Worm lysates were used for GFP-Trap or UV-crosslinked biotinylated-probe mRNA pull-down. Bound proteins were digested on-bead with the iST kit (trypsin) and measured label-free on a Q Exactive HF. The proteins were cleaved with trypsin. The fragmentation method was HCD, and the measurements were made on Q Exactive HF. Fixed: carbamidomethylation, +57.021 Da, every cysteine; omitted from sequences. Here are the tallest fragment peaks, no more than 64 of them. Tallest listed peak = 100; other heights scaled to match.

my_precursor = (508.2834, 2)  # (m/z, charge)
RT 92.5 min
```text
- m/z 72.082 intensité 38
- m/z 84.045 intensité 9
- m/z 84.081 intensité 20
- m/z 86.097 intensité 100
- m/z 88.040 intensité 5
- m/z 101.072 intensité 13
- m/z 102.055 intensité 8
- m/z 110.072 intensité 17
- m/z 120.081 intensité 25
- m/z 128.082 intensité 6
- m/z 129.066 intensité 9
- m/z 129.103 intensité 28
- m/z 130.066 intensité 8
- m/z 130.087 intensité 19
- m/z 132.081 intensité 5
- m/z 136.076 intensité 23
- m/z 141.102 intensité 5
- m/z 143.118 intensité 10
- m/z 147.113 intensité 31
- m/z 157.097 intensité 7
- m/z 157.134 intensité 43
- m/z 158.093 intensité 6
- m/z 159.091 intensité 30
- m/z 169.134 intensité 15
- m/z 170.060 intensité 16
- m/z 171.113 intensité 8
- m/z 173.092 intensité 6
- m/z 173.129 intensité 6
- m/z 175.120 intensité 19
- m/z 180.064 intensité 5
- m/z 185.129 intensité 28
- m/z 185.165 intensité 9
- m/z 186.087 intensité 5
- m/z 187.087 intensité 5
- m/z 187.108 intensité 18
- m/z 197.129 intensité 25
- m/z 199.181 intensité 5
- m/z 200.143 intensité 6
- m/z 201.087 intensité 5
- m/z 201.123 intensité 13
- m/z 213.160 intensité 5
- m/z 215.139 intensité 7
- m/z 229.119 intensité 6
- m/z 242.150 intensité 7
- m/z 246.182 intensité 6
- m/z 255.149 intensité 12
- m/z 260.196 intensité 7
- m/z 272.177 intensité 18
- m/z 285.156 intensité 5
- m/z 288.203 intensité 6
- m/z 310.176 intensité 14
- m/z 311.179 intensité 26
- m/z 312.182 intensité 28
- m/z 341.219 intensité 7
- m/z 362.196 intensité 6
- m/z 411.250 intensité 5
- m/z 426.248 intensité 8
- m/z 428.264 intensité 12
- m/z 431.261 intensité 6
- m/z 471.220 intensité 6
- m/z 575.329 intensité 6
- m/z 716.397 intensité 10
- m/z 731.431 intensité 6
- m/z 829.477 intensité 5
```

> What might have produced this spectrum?
WLDAVNAVK, 0.99

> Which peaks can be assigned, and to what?
72.082,imm V
84.081,imm K-NH3
86.097,imm L/I
88.040,imm D
129.103,y1-H2O
130.087,y1-NH3
147.113,y1
159.091,imm W
246.182,y2
272.177,a2
285.156,internal AVN
431.261,y4
716.397,y7
829.477,y8

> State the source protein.
Intermediate filament protein ifc-2 (ifc-2, Q21067, Caenorhabditis elegans), residues 139 to 147.

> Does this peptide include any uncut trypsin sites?
Zero missed sites.

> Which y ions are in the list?
y1, y2, y4, y7 and y8.

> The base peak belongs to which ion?
m/z 86.097 is imm L/I: the immonium ion of leucine or isoleucine.